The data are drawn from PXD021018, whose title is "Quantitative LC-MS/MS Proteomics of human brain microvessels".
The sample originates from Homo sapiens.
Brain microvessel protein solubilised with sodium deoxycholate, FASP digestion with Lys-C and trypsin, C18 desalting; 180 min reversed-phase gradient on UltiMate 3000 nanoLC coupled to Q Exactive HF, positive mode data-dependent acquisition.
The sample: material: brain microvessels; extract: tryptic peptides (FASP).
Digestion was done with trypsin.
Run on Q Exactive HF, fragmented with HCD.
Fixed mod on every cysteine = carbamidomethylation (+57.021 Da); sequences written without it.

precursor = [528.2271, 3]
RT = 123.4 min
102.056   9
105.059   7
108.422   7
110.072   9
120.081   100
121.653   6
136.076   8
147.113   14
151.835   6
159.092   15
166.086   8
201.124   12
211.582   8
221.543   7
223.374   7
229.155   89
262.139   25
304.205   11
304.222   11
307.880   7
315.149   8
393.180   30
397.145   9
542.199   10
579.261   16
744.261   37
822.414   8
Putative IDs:
1. SDHGMTDIFWMDK, 99%
PTMs: none
Elemental formula: C69H99N17O22S2
Mass error: +0.2 ppm
Matched intensity: 53%
Cleavages seen: 6 of 12
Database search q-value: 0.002
Protein match: Glycerophosphocholine cholinephosphodiesterase ENPP6 (ENPP6, Q6UWR7)
Protein positions: 239-251
Protein's organism: Homo sapiens
Precursor neutral mass: 1581.659 Da
Marked peaks:
- immonium H, 110.072
- immonium F, 120.081
- y1, 147.113
- immonium W, 159.092
- y2, 262.139
- y3, 393.180
- b4, 397.145
- y4, 579.261
- b7, 744.261